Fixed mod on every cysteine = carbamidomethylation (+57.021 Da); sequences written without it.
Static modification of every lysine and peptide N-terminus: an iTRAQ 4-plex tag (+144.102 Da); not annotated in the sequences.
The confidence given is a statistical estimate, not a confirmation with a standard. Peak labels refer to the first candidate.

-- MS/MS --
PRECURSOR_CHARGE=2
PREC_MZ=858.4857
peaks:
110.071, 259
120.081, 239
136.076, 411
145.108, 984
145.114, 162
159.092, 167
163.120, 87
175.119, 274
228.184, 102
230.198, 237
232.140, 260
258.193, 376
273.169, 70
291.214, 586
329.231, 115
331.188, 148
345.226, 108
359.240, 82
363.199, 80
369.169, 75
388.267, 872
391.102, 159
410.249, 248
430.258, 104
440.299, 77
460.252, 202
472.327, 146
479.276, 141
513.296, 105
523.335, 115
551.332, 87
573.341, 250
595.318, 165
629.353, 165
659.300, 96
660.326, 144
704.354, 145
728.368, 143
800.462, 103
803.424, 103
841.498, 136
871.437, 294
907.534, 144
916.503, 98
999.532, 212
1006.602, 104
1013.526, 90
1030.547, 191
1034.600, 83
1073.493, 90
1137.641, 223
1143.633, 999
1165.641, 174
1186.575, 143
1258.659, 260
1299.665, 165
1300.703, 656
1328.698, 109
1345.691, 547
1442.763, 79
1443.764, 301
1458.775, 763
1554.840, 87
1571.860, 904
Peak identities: none made
Candidate: no confident match
Observed mass: 1714.957 Da

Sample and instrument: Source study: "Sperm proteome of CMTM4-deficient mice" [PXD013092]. Biological source: Mus musculus. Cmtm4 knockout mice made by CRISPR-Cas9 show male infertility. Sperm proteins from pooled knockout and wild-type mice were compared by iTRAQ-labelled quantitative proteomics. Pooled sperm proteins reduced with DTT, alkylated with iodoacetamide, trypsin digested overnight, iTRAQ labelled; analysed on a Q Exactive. Protease used: trypsin. The data come from Q Exactive.